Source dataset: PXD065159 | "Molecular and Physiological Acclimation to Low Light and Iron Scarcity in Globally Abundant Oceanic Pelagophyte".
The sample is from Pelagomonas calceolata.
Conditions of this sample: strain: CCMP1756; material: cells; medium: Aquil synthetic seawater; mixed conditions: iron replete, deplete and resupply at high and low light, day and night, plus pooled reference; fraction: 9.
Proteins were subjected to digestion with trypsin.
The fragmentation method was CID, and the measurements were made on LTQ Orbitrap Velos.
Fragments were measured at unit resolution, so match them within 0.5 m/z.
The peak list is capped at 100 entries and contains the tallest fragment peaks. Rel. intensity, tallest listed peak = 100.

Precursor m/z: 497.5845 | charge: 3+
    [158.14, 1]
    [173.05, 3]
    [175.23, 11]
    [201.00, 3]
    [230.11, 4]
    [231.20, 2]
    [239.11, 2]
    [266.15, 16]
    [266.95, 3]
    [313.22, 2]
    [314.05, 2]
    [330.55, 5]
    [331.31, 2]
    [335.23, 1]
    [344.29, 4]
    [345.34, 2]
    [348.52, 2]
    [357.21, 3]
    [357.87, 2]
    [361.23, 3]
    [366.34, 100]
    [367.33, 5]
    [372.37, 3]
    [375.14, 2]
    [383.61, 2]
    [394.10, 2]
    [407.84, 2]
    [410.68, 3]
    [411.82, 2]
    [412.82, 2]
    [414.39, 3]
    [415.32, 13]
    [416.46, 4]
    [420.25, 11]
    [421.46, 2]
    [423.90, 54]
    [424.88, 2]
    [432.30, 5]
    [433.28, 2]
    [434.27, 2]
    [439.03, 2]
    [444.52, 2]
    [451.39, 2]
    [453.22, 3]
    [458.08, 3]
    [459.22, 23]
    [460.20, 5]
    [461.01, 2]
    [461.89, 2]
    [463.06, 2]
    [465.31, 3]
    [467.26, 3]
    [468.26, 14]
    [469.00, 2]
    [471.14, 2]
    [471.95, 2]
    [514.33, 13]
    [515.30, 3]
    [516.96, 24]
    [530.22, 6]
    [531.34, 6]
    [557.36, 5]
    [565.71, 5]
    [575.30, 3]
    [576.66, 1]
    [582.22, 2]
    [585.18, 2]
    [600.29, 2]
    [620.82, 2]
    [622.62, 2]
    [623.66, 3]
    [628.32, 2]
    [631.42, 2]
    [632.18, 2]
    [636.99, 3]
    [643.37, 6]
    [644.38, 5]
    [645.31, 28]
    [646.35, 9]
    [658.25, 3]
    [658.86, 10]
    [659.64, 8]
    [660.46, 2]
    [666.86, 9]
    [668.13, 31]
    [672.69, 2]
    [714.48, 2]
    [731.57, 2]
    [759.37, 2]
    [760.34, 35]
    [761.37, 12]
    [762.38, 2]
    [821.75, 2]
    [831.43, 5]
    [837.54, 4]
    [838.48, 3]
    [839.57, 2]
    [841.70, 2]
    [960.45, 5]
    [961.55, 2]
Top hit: [+229.1629]-NDADDAEVTRR
Reliability: secure
Theoretical neutral mass: 1489.7324 Da
Precursor mass error: -0.5 ppm
Matched intensity: 55%
Cleavages seen: 8 of 10
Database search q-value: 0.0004
Source protein: cGMP-dependent protein kinase (PCAL00307_LOCUS21404, A0A7S4A749)
Residues: 261-271
Taxon: Pelagomonas calceolata
Residues whose order the peaks leave open: A3-D4, T9-R10
Fragment ions: y(1) at 175.23 | y(2)-H2O at 313.22 | b(1) at 344.29 | y(6)^2+ at 366.34 | y(7)^2+ at 423.90 | y(3) at 432.30 | y(3) isotope at 433.28 | b(2) at 459.22 | b(2) isotope at 460.20 | y(4)-NH3 at 514.33 | y(4)-NH3 isotope at 515.30 | y(9)^2+ at 516.96 | b(4) at 645.31 | b(4) isotope at 646.35 | b(10)^2+ at 658.86 | b(5) at 760.34 | b(5) isotope at 761.37 | b(6) at 831.43 | b(7) at 960.45